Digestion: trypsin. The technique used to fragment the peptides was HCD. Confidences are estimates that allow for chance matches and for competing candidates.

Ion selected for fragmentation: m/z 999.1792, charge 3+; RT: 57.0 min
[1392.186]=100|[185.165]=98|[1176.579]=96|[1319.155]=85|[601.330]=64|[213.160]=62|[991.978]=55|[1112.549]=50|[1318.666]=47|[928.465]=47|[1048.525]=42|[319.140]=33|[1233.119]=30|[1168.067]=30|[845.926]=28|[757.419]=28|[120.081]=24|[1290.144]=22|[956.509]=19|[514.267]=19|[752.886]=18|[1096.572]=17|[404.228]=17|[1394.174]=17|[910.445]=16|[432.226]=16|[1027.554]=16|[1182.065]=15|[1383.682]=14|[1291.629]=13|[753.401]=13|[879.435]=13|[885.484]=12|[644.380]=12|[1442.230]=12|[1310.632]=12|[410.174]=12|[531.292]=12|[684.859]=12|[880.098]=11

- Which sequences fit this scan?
  1. IVFGNIQQIYEWHRDYFLQELQR (confidence 0.99)

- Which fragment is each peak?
  120.081 (imm(F)); 185.165 (a2); 213.160 (b2); 319.140 (int. FGN); 432.226 (int. FGNI); 514.267 (b5-NH3); 531.292 (b5); 644.380 (b6); 752.886 (y11++); 845.926 (y12++); 879.435 (y20+++); 910.445 (y13++); 928.465 (y21+++); 991.978 (y14++); 1048.525 (y15++); 1096.572 (y8); 1112.549 (y16++); 1168.067 (y17-NH3++); 1176.579 (y17++); 1233.119 (y18++); 1290.144 (y19++); 1383.682 (y21-NH3++); 1392.186 (y21++)